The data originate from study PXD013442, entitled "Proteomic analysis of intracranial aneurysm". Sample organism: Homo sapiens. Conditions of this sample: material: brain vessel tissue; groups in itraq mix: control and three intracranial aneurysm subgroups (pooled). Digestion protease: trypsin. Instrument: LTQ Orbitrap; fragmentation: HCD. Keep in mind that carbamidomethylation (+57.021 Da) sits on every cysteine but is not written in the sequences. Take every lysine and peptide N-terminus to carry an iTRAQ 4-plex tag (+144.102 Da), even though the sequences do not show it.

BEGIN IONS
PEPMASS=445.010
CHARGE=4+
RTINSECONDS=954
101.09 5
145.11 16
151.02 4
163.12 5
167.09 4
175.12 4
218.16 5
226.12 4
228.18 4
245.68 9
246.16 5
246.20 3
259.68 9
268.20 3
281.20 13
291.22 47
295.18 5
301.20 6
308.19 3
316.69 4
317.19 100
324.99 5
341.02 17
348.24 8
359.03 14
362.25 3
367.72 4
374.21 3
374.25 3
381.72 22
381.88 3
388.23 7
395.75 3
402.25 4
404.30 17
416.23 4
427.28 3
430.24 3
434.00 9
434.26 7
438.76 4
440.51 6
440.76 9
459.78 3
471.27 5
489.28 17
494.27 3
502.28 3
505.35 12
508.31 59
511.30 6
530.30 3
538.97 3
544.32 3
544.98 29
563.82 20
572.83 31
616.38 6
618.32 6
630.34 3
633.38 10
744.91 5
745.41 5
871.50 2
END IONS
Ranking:
#1 TKDEPQRETLK [confident]
Chemical formula: C68[13C]9H133N20[15N]3O24
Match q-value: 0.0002
Organism: Homo sapiens
Fragment annotation:
- 145.11: intact tag
- 218.16: a1
- 226.12: int. PQ
- 246.16: b1
- 259.68: b2++
- 291.22: y1
- 308.19: b3-H2O++
- 317.19: b3++
- 381.72: b4++
- 381.88: b7+++
- 388.23: int. KD
- 395.75: y5++
- 404.30: y2
- 430.24: b5++
- 440.51: prec-H2O++++
- 440.76: prec-NH3++++
- 459.78: y6++
- 494.27: b6++
- 505.35: y3
- 508.31: y7++
- 511.30: y10+++
- 563.82: y8-H2O++
- 572.83: y8++
- 616.38: y4-H2O
- 630.34: y9++
- 633.38: b3